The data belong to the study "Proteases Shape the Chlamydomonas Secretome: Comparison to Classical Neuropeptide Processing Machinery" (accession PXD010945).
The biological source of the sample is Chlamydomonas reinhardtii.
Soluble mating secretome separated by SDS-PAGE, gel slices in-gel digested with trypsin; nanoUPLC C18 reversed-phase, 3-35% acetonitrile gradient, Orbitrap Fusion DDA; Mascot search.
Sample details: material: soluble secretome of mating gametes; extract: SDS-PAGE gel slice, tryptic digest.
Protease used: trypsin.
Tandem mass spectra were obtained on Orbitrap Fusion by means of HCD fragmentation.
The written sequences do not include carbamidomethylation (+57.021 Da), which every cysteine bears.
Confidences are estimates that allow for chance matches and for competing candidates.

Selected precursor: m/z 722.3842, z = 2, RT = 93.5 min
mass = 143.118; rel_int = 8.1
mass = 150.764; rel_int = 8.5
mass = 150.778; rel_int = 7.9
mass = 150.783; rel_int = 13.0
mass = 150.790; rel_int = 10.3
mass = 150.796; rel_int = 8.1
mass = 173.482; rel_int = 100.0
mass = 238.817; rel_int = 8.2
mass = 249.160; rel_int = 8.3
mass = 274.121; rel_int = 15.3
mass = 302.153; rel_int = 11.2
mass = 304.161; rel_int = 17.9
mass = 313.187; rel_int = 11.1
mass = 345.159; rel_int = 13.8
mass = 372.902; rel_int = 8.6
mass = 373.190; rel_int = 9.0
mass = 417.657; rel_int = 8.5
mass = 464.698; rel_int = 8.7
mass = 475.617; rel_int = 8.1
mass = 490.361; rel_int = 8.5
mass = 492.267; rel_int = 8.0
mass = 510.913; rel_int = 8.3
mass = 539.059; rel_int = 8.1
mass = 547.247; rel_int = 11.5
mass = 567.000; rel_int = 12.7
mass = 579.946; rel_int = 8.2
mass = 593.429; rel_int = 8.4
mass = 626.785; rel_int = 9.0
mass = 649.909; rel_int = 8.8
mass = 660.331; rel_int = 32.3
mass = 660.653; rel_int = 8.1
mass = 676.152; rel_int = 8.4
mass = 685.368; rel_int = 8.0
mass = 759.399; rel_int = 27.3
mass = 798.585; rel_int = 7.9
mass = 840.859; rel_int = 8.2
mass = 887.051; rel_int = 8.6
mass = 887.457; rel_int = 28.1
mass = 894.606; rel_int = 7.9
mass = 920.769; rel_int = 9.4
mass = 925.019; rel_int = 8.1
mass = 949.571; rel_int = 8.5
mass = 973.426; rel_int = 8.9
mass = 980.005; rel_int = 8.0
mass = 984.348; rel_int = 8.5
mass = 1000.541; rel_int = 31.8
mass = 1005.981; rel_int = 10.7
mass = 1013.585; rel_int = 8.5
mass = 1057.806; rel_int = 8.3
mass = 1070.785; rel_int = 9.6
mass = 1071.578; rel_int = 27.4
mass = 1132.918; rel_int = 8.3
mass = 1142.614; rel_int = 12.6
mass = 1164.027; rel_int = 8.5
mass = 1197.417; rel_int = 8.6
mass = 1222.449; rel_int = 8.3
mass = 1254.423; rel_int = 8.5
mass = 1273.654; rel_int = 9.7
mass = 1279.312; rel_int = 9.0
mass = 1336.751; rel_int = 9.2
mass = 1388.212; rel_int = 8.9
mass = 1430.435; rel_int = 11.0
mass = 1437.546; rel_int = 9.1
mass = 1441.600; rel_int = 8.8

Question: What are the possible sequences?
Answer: VAMAALQVLQDER, 0.99

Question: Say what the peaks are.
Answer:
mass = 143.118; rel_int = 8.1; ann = a(2)
mass = 150.764; rel_int = 8.5; ann = unknown
mass = 150.778; rel_int = 7.9; ann = unknown
mass = 150.783; rel_int = 13.0; ann = unknown
mass = 150.790; rel_int = 10.3; ann = unknown
mass = 150.796; rel_int = 8.1; ann = unknown
mass = 173.482; rel_int = 100.0; ann = unknown
mass = 238.817; rel_int = 8.2; ann = unknown
mass = 249.160; rel_int = 8.3; ann = unknown
mass = 274.121; rel_int = 15.3; ann = internal-AMA
mass = 302.153; rel_int = 11.2; ann = b(3)
mass = 304.161; rel_int = 17.9; ann = y(2)
mass = 313.187; rel_int = 11.1; ann = internal-ALQ
mass = 345.159; rel_int = 13.8; ann = internal-AMAA
mass = 372.902; rel_int = 8.6; ann = unknown
mass = 373.190; rel_int = 9.0; ann = b(4)
mass = 417.657; rel_int = 8.5; ann = unknown
mass = 464.698; rel_int = 8.7; ann = unknown
mass = 475.617; rel_int = 8.1; ann = unknown
mass = 490.361; rel_int = 8.5; ann = unknown
mass = 492.267; rel_int = 8.0; ann = unknown
mass = 510.913; rel_int = 8.3; ann = unknown
mass = 539.059; rel_int = 8.1; ann = unknown
mass = 547.247; rel_int = 11.5; ann = y(4)
mass = 567.000; rel_int = 12.7; ann = unknown
mass = 579.946; rel_int = 8.2; ann = unknown
mass = 593.429; rel_int = 8.4; ann = unknown
mass = 626.785; rel_int = 9.0; ann = unknown
mass = 649.909; rel_int = 8.8; ann = unknown
mass = 660.331; rel_int = 32.3; ann = y(5)
mass = 660.653; rel_int = 8.1; ann = unknown
mass = 676.152; rel_int = 8.4; ann = unknown
mass = 685.368; rel_int = 8.0; ann = b(7)
mass = 759.399; rel_int = 27.3; ann = y(6)
mass = 798.585; rel_int = 7.9; ann = unknown
mass = 840.859; rel_int = 8.2; ann = unknown
mass = 887.051; rel_int = 8.6; ann = unknown
mass = 887.457; rel_int = 28.1; ann = y(7)
mass = 894.606; rel_int = 7.9; ann = unknown
mass = 920.769; rel_int = 9.4; ann = unknown
mass = 925.019; rel_int = 8.1; ann = unknown
mass = 949.571; rel_int = 8.5; ann = unknown
mass = 973.426; rel_int = 8.9; ann = unknown
mass = 980.005; rel_int = 8.0; ann = unknown
mass = 984.348; rel_int = 8.5; ann = unknown
mass = 1000.541; rel_int = 31.8; ann = y(8)
mass = 1005.981; rel_int = 10.7; ann = unknown
mass = 1013.585; rel_int = 8.5; ann = unknown
mass = 1057.806; rel_int = 8.3; ann = unknown
mass = 1070.785; rel_int = 9.6; ann = unknown
mass = 1071.578; rel_int = 27.4; ann = y(9)
mass = 1132.918; rel_int = 8.3; ann = unknown
mass = 1142.614; rel_int = 12.6; ann = y(10)
mass = 1164.027; rel_int = 8.5; ann = unknown
mass = 1197.417; rel_int = 8.6; ann = unknown
mass = 1222.449; rel_int = 8.3; ann = unknown
mass = 1254.423; rel_int = 8.5; ann = unknown
mass = 1273.654; rel_int = 9.7; ann = y(11)
mass = 1279.312; rel_int = 9.0; ann = unknown
mass = 1336.751; rel_int = 9.2; ann = unknown
mass = 1388.212; rel_int = 8.9; ann = unknown
mass = 1430.435; rel_int = 11.0; ann = unknown
mass = 1437.546; rel_int = 9.1; ann = unknown
mass = 1441.600; rel_int = 8.8; ann = unknown